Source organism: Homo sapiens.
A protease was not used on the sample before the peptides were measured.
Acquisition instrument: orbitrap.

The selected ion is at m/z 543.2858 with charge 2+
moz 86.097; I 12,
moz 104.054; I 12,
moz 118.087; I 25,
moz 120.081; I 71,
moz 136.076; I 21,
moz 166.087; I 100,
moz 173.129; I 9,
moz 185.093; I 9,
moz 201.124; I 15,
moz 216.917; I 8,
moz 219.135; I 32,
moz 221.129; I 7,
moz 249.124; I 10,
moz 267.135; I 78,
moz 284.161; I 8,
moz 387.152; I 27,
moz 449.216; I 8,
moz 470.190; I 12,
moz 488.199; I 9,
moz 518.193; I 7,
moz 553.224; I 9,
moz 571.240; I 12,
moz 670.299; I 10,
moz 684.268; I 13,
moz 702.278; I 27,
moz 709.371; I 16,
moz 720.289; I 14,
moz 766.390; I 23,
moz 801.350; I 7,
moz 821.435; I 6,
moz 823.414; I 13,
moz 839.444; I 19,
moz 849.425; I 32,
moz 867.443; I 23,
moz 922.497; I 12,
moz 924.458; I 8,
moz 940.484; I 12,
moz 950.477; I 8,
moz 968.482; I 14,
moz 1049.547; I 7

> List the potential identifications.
{"YERLFGTTV": "99%"}

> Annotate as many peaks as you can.
120.08 imm F; 219.14 y(2); 849.43 b(7)-H2O; 118.09 y(1); 867.44 b(7); 766.39 b(6); 136.08 imm Y; 839.44 a(7); 709.37 b(5); 201.12 y(2)-H2O; 968.48 b(8); 922.50 y(8); 86.10 imm L/I; 449.22 b(3); 950.48 b(8)-H2O